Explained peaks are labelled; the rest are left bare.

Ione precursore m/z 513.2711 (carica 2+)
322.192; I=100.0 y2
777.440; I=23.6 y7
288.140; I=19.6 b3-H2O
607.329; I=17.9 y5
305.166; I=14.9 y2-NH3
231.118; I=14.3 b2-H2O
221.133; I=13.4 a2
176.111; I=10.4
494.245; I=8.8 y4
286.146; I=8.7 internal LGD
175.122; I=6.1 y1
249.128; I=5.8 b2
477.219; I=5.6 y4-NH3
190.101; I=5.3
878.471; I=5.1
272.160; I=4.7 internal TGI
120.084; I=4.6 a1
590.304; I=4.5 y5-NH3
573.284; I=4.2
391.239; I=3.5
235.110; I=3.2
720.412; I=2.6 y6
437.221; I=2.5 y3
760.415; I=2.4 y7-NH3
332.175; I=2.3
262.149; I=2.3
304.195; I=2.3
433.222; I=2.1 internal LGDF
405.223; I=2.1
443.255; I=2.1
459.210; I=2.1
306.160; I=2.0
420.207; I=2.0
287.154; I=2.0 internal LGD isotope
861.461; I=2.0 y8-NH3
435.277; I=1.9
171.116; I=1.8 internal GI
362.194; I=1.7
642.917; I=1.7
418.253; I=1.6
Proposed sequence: FTGILGDFR
Estimated confidence: near certain, 99%
Modified residues: none | Formula: C48H72N12O13 | Monoisotopic mass: 1024.5342 Da | Precursor mass error: -6.4 ppm | Matched intensity: 83% | Backbone bonds with an ion: 7 of 8 | Source protein: Glutathione S-transferase (GST3, M9P0A9) | Residues: 167-175 | Protein's organism: Sparus aurata | Precursor neutral mass: 1024.528 Da | Stretches of unproven order: F1-T2

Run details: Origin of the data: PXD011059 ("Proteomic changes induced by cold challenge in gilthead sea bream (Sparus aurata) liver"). Origin (species): Sparus aurata. Sample conditions: material: liver (pool of three fish); time: t2 (end of 4-week cold maintenance at 11 °C); medium: experimental feed formulation; setting: recirculating aquaculture system tanks; extract: urea/thiourea/CHAPS protein extract, filter-aided tryptic digest. The digest was prepared with trypsin. What were the spectra measured on? Q-Tof Ultima.